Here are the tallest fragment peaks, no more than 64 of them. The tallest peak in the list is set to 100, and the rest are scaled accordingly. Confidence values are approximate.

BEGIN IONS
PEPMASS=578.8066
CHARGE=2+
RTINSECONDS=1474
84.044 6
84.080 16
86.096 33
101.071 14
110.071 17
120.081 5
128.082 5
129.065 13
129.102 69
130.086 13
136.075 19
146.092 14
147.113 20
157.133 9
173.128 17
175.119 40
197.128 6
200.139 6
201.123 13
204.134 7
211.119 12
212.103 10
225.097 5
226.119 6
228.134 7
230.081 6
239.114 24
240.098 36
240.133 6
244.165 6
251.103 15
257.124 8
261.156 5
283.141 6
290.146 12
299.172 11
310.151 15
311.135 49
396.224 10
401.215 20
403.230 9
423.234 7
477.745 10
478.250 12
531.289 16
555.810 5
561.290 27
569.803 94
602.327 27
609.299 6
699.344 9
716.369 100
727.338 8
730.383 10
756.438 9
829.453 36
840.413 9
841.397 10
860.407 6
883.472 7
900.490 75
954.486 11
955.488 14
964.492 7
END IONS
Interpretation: QQAINAQIDR - 99%
Modifications: none; Molecular formula: C47H81N17O17; Monoisotopic mass: 1155.5996 Da; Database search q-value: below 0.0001; Order taken from the database: none
Fragment assignments: Q-NH3 immonium 84.044, L/I immonium 86.096, a1+ 101.071, y1+ 175.119, internal-IN-CO 200.139, internal-IN 228.134, b2-H2O+ 239.114, b2-NH3+ 240.098, b2+ 257.124, y2+ 290.146, internal-AIN 299.172, b3-H2O+ 310.151, b3-NH3+ 311.135, y3+ 403.230, b4-H2O+ 423.234, y4+ 531.289, parent-H2O++ 569.803, y5+ 602.327, b6-NH3+ 609.299, y6-NH3+ 699.344, y6+ 716.369, y7+ 829.453, y8-NH3+ 883.472, y8+ 900.490, b9-H2O+ 964.492

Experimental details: Sample organism: Prevotella intermedia ATCC 25611 = DSM 20706. Recorded for this sample: strain: ATCC 25611; medium: brain-heart infusion and tryptic soy broth with hemin, vitamin K and cysteine; time: 24 h growth. Proteins were cut into peptides with trypsin. Spectrometer: Orbitrap Fusion Lumos.